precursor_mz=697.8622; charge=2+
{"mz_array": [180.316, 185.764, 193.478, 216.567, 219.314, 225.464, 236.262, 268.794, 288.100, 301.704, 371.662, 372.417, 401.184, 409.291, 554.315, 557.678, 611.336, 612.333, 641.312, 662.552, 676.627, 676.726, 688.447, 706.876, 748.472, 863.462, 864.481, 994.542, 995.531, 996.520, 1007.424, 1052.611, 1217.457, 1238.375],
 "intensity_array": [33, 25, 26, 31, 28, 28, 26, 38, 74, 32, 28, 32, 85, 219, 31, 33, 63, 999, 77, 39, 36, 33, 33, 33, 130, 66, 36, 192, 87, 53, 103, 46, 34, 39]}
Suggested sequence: (ac)-MNIMDFNVKKL
Conf.: high, 99%
Modified residues: acetylation on the N-terminus | Mass error: +0.0 ppm | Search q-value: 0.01 | Organism: Homo sapiens | Precursor neutral mass: 1393.710 Da
Fragment ions: 288.100 (b2); 401.184 (b3); 554.315 (y9^2); 611.336 (y10^2); 748.472 (y6); 994.542 (y8); 1007.424 (b8)

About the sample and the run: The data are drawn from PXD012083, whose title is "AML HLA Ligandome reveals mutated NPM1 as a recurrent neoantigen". This one is from Homo sapiens. Experimental condition: material: peripheral blood mononuclear cells; clinical group: acute myeloid leukemia; extract: HLA-bound peptides (immunoprecipitation). Digestion enzyme: none used. For these spectra the fragmentation method was CID.